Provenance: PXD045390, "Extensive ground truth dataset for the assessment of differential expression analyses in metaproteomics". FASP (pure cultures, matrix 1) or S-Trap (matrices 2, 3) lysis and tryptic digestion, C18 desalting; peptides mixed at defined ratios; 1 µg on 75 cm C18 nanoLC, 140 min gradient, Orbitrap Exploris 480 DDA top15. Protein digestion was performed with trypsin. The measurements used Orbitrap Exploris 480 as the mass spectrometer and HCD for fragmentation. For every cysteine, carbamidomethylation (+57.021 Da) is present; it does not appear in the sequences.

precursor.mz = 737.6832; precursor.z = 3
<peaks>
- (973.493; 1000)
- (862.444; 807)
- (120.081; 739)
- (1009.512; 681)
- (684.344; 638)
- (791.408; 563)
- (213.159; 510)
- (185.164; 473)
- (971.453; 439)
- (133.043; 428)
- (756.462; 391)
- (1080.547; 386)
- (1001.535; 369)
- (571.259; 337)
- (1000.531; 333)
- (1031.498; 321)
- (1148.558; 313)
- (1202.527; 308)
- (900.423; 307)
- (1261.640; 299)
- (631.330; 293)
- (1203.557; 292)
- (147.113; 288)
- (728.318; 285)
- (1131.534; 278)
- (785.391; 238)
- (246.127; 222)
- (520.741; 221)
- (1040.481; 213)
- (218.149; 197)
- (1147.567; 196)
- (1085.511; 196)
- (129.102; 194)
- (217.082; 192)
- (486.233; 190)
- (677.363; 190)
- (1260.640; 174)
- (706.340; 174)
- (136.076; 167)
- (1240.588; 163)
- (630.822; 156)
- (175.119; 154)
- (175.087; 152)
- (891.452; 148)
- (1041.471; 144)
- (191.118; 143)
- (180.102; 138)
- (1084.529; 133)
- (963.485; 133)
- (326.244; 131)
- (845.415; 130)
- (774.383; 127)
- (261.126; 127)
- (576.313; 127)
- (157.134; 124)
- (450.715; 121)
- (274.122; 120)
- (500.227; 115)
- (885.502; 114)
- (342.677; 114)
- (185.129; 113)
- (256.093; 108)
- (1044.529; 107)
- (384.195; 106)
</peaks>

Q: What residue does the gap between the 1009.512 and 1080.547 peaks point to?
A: For a gap of 71.035, the match is alanine (A), with residue mass 71.037.

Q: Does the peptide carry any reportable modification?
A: No reportable modification.

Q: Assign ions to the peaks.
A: 147.113 is y1 +K; 218.149 is y2 +A; 576.313 is y5 +NML; 677.363 is y6 +T; 791.408 is y7 +N; 862.444 is y8 +A; 1009.512 is y9 +F; 1080.547 is y10 +A; 1240.588 is y11 +C; 500.227 is b4; 571.259 is b5 +A; 684.344 is b6 +L; 342.677 is b6(2+); 785.391 is b7 +T; 900.423 is b8 +D; 450.715 is b8(2+); 971.453 is b9 +A; 486.233 is b9(2+); 1202.527 is b11 +CA; 129.102 is y1-H2O; 774.383 is y7-NH3; 845.415 is y8-NH3; 384.195 is b7-H2O(2+); 157.134 is AL-CO internal; 185.129 is AL internal; 217.082 is TD internal; 120.081 is imm F; 133.043 is imm C(cam); 136.076 is imm Y

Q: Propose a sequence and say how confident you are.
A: {"HYQAALTDACAFANTNMLAK": 0.99}

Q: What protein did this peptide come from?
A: Solute-binding component of transporter (RL4142, Q1MBQ2, Rhizobium johnstonii), residues 263 to 282 (not unique: other genes encoding it, 9).

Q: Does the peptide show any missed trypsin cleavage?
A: None present.

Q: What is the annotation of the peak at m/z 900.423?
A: m/z 900.423 = b8; the first 8 residues (HYQAALTD), charge 1+.